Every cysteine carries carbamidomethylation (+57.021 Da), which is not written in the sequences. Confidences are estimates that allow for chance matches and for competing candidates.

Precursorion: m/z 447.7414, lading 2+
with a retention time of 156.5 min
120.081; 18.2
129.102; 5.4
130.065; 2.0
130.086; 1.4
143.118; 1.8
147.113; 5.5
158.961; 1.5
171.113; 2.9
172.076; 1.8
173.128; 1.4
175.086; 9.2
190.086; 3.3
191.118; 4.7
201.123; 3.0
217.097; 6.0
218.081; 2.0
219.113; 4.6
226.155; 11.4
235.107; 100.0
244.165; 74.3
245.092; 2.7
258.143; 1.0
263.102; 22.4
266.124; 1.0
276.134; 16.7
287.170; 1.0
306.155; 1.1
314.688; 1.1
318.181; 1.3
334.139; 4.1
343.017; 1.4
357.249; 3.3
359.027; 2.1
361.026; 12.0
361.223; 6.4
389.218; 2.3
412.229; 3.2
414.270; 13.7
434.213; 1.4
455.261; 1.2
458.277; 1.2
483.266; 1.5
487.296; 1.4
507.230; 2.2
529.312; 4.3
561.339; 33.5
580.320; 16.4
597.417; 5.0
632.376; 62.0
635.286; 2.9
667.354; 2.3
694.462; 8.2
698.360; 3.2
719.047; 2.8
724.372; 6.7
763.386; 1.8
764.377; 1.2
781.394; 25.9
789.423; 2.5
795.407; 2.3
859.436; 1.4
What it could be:
1. DFAFGLPK 99%
Error: +4.0 ppm; Explained intensity: 71%; Bonds covered: 6 of 7; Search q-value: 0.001; Stretches of unproven order: D1-F2
What each peak is:
147.113 y1
244.165 y2
357.249 y3
414.270 y4
561.339 y5
632.376 y6
263.102 b2
334.139 b3
129.102 y1-H2O
130.086 y1-NH3
226.155 y2-H2O
245.092 b2-H2O
235.107 a2
143.118 internal-GL-CO
171.113 internal-GL
191.118 internal-FA-CO
219.113 internal-FA
276.134 internal-AFG
318.181 internal-FGL
389.218 internal-AFGL
120.081 imm. F

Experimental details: The sample is from Schaalia odontolytica. Recorded for this sample: material: cell wall; medium: brain heart infusion (BHI) broth; time: 24 h growth; extract: mutanolysin-released cell wall proteins. Enzyme used for proteolysis: trypsin. Tandem mass spectra were obtained on Orbitrap Fusion.